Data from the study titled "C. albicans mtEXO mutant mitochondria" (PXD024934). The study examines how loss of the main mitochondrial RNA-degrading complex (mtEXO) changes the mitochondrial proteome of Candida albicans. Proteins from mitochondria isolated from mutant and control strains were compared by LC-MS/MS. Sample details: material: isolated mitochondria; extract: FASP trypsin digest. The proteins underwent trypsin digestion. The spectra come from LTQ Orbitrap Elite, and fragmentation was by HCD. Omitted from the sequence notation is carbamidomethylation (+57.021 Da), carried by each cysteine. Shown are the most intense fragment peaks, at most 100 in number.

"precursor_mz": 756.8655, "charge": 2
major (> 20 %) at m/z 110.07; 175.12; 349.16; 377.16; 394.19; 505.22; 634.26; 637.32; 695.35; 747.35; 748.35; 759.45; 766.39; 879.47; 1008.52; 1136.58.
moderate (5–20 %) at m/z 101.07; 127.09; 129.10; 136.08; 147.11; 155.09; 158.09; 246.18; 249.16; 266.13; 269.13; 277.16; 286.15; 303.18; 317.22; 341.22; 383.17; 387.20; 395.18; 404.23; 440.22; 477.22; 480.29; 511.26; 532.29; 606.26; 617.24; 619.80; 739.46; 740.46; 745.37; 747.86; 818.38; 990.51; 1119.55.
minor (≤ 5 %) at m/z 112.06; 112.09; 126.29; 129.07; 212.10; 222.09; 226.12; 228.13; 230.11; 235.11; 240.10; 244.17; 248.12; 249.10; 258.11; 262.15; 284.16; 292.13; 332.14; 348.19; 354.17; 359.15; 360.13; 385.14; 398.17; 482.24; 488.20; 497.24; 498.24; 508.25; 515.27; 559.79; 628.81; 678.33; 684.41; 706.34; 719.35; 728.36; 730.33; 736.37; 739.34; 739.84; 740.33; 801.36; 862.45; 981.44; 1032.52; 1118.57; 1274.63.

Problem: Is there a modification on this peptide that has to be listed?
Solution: Yes, this peptide carries cyclisation to pyroglutamate on the N-terminus.

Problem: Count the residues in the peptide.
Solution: 12 residues in total.

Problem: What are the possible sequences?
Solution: [Gln->pyro-Glu]-QQHQELAYQTQR
Confidence in the match: very high, 99%
Close rivals: none

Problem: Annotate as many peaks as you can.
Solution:
  101.07 immonium Q
  110.07 immonium H
  112.09 immonium R-NH3
  136.08 immonium Y
  158.09 y1-NH3
  175.12 y1
  212.10 a2
  222.09 b2-H2O
  230.11 internal QT
  235.11 internal AY
  240.10 b2
  258.11 internal QE
  266.13 internal QH
  286.15 y2-NH3
  292.13 internal YQ
  303.18 y2
  348.19 internal LAY
  349.16 a3
  359.15 b3-H2O
  360.13 b3-NH3
  377.16 b3
  387.20 y3-NH3
  394.19 internal QHQ
  404.23 y3
  477.22 a4
  505.22 b4
  508.25 internal HQEL
  532.29 y4
  559.79 y9-H2O^2
  606.26 a5
  617.24 b5-NH3
  628.81 y10-NH3^2
  634.26 b5
  637.32 y10^2
  678.33 y5-NH3
  695.35 y5
  719.35 a6
  730.33 b6-NH3
  747.35 b6
  747.86 parent-H2O^2
  748.35 parent-NH3^2
  766.39 y6
  801.36 b7-NH3
  818.38 b7
  862.45 y7-NH3
  879.47 y7
  981.44 b8
  990.51 y8-H2O
  1008.52 y8
  1118.57 y9-H2O
  1119.55 y9-NH3
  1136.58 y9

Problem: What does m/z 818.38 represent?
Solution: The peak at m/z 818.38 comes from b7, that is, the first 7 residues (QQHQELA), charge 1+.

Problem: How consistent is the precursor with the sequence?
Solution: From the calculated m/z, 756.8631, an error of +3.1 ppm follows.